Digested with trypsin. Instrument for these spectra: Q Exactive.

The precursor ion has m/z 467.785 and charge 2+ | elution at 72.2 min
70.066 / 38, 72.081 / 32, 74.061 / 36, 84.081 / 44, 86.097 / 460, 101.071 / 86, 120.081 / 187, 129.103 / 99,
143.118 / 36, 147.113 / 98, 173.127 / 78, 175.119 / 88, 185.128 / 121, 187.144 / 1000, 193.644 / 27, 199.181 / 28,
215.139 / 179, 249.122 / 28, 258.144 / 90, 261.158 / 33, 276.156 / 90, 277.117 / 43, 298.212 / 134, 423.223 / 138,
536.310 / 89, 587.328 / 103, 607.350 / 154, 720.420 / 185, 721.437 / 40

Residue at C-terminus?
Lysine, i.e. K.

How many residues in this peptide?
The peptide is 8 residues long.

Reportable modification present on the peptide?
No, there is none to report.

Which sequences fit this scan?
TLIALFEK - 99%

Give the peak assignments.
* 74.061 = a1
* 84.081 = immonium K-NH3
* 86.097 = immonium L/I
* 120.081 = immonium F
* 129.103 = y1-H2O
* 147.113 = y1
* 185.128 = int. IA
* 187.144 = a2
* 215.139 = b2
* 249.122 = int. FE-CO
* 258.144 = y2-H2O
* 261.158 = int. LF
* 276.156 = y2
* 277.117 = int. FE
* 298.212 = int. LIA
* 423.223 = y3
* 536.310 = y4
* 607.350 = y5
* 720.420 = y6